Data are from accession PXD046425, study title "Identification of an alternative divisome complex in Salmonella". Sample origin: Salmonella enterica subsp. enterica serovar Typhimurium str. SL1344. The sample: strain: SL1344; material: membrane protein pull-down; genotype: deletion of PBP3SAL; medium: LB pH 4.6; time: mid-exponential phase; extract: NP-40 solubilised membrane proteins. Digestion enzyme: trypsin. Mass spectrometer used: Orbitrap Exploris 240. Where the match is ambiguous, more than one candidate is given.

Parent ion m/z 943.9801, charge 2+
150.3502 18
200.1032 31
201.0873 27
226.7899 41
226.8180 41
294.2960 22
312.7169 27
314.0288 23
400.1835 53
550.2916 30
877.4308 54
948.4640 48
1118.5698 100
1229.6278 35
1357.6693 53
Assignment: AEAQLQQGLAATSDENLK
How sure: 90%
Chemical formula: C78H131N23O31
Calculated monoisotopic mass: 1885.9381 Da
Precursor mass error: +4.0 ppm
Intensity explained: 61%
Measured neutral mass: 1885.946 Da
Residues the ladder does not order: A1-E2, A3-Q4, L5-Q7, G8-L9, A11-K18
Interpreted peaks: y8 = 877.4308, y9 +A = 948.4640, y11 +GL = 1118.5698, b2 +AE = 201.0873, b4 +AQ = 400.1835, y13-NH3 = 1357.6693, internal AQ = 200.1032